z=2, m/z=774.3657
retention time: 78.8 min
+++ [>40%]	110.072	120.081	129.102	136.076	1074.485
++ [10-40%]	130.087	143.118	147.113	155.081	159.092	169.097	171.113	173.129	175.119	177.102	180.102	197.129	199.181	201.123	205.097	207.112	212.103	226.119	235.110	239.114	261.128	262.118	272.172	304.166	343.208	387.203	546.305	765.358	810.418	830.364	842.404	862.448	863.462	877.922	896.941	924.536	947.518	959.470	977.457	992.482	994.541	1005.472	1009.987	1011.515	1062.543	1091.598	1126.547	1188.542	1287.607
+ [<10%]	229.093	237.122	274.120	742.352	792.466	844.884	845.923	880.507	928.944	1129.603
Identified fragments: y1 at 175.119, y6 at 830.364, y8 at 1074.485, y9 at 1188.542, y10 at 1287.607, b2 at 261.128, b2-CH4SO at 197.129, parent-H2O(2+) at 765.358, imm(F) at 120.081, imm(Y) at 136.076
Proposed peptides:
- LM[Oxidation]VNPFAYEEYR - 0.90
PTMs: oxidation on M2 | Formula: C71H102N16O21S | Monoisotopic mass: 1546.7126 Da | Precursor mass error: +2.7 ppm | Backbone bonds with an ion: 5 of 11 | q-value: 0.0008 | Species: Homo sapiens | Precursor neutral mass: 1546.717 Da

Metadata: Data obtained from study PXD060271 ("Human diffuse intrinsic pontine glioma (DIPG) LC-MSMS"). The sample analysed here came from Homo sapiens. Proteins were digested with trypsin. MS2 spectra: HCD, acquired on Q Exactive HF.